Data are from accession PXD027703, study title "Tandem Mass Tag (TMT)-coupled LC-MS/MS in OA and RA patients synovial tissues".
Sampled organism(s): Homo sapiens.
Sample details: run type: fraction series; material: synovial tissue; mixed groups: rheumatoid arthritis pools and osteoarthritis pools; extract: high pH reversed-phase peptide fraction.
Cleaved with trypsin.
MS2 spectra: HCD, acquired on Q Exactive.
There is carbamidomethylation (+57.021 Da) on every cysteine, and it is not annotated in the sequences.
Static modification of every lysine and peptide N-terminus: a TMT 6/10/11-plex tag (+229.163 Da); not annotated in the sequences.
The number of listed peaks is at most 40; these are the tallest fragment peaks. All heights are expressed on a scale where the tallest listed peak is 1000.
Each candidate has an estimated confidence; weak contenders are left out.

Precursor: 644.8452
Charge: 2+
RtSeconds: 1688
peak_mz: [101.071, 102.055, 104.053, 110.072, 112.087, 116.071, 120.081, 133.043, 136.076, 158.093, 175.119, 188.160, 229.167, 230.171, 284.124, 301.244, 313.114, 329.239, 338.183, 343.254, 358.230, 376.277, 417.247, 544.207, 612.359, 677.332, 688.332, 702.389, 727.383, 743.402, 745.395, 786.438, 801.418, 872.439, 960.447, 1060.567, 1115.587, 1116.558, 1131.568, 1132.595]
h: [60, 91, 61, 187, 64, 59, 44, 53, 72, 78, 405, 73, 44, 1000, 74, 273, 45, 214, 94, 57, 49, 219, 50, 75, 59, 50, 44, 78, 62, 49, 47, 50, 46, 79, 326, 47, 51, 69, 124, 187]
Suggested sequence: VPGEMEIER
Certainty: 0.99
Mods: only the fixed ones
Theoretical neutral mass: 1287.6696 Da
Error: +4.9 ppm
Matched intensity: 61%
Measured neutral mass: 1287.676 Da
Residues whose order the peaks leave open: P2-E4, I7-E8
Matched peaks: imm E (102.055), imm M (104.053), imm R-NH3 (112.087), y1-NH3 (158.093), y1 (175.119), whole tag (230.171), int PGE (284.124), a1 (301.244), b1 (329.239), y3 (417.247), int PGEME (544.207), b4 (612.359), y5 (677.332), b5 (743.402), b6 (872.439), y8 (960.447)